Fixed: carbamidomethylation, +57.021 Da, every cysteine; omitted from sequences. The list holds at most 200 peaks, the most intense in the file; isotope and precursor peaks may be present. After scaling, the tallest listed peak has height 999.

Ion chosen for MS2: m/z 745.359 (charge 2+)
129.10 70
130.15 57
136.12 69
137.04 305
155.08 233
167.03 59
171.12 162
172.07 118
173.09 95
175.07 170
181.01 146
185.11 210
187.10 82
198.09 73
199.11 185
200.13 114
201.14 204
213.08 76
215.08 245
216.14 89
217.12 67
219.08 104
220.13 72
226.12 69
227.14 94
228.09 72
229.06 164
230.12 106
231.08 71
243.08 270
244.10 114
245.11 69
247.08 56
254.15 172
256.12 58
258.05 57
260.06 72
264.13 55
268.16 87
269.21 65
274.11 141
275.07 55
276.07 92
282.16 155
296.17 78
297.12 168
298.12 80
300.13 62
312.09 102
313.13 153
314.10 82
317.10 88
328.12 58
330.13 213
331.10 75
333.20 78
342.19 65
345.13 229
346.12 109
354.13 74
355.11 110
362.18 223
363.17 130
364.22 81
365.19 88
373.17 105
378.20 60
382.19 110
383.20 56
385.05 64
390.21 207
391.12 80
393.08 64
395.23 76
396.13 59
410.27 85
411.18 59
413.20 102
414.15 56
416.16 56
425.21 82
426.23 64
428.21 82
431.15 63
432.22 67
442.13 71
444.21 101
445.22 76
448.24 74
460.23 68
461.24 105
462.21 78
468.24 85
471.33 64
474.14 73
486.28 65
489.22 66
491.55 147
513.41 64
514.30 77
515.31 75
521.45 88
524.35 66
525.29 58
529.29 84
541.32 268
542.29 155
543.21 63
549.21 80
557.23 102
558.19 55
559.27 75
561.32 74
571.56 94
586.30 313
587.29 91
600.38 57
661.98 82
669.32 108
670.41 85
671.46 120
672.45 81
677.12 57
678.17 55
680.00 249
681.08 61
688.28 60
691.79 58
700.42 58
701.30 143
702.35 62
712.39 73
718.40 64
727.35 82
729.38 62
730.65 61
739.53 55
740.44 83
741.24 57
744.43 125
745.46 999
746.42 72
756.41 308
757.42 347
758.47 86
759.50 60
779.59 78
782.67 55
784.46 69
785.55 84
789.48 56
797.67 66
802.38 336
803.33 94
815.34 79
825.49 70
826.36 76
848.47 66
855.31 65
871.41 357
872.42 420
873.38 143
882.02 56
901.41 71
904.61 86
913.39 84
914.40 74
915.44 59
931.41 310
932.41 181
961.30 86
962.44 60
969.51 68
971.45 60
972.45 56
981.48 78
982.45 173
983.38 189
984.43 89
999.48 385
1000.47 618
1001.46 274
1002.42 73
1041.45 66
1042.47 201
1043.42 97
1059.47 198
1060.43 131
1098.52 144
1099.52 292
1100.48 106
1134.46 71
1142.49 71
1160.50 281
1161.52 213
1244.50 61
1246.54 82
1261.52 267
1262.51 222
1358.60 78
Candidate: MPTTQETDGFQVK[Label:13C(6)15N(2)]
Probability: 99%
Modified residues: a heavy SILAC label on K13 | Matched intensity: 22% | Backbone bonds with an ion: 12 of 12 | Protein match: SWI/SNF-related matrix-associated actin-dependent regulator of chromatin subfamily D member 2 (SMARCD2, Q92925)
Assigned peaks:
- y1, 155.08
- y2, 254.15
- y3, 382.19
- y4, 529.29
- y5, 586.30
- y6, 701.30
- y7, 802.38
- y8, 931.41
- y9, 1059.47
- y10, 1160.50
- y11, 1261.52
- y12, 1358.60
- y12++, 680.00
- b2, 229.06
- b3, 330.13
- b4, 431.15
- b5, 559.27
- b6, 688.28
- b9, 961.30
- y1-H2O, 137.04
- y3-NH3, 365.19
- b3-H2O, 312.09
- a2, 201.14
- y5 iso1, 587.29
- y6 iso1, 702.35
- y7 iso1, 803.33
- y8 iso1, 932.41
- b9 iso1, 962.44
- y9 iso1, 1060.43
- y10 iso1, 1161.52
- y11 iso1, 1262.51

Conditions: This one is from Homo sapiens. Data acquired on Orbitrap Fusion. MS2 resolution: low (0.5 m/z tolerance).